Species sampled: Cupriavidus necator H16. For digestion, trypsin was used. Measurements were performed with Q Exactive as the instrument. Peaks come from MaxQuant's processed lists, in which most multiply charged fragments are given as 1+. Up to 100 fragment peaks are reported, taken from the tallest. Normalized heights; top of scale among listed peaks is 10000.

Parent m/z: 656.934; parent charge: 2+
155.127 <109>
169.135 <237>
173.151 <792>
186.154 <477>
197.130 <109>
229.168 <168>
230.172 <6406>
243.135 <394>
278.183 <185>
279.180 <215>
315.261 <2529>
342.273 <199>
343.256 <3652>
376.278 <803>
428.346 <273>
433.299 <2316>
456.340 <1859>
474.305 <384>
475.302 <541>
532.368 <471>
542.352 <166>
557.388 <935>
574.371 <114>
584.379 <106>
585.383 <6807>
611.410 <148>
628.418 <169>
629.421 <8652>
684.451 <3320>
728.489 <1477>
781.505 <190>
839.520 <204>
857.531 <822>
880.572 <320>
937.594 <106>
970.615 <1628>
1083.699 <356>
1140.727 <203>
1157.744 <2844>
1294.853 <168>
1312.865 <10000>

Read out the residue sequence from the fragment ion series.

In neutral form, the 2+ precursor at m/z 656.934 has a mass of 1311.853 Da.

The y series is read from the C-terminus and starts from water plus a proton (19.018):
y1 376.278: +357.260 = K(+229.16)
y2 433.299: +57.021 = G
y3 532.368: +99.069 = V
y4 629.421: +97.053 = P
y5 728.489: +99.068 = V
y6 857.531: +129.042 = E
y7 970.615: +113.084 = L/I
From the last y ion to the intact peptide (MH+): 342.25 = L/I with the terminal +229.16

With a proton (1.007) as the starting point, the b ladder from the N-terminus reads:
b1 343.256: +342.249 = L/I with the terminal +229.16
b2 456.340: +113.084 = L/I
b3 585.383: +129.043 = E
b4 684.451: +99.068 = V
b5 781.505: +97.054 = P
b6 880.572: +99.067 = V
b7 937.594: +57.022 = G
Between the last b ion and the whole peptide (MH+ - H2O): 357.26 = K(+229.16)

The matching peptide is [TMT6plex]-ILEVPVGK[TMT6plex]; 1311.853 Da is its calculated mass. The mass differences alone cannot distinguish L from I.

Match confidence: 0.99
Peak labels: VP-CO internal = 169.14; VP internal = 197.13; whole tag = 230.17; LE internal = 243.14; a1 = 315.26; b1 = 343.26; y1 = 376.28; a2 = 428.35; y2 = 433.30; b2 = 456.34; y3 = 532.37; a3 = 557.39; b3 = 585.38; y4-H2O = 611.41; y4 = 629.42; b4 = 684.45; y5 = 728.49; b5 = 781.51; y6-H2O = 839.52; y6 = 857.53; b6 = 880.57; b7 = 937.59; y7 = 970.62; parent = 1312.87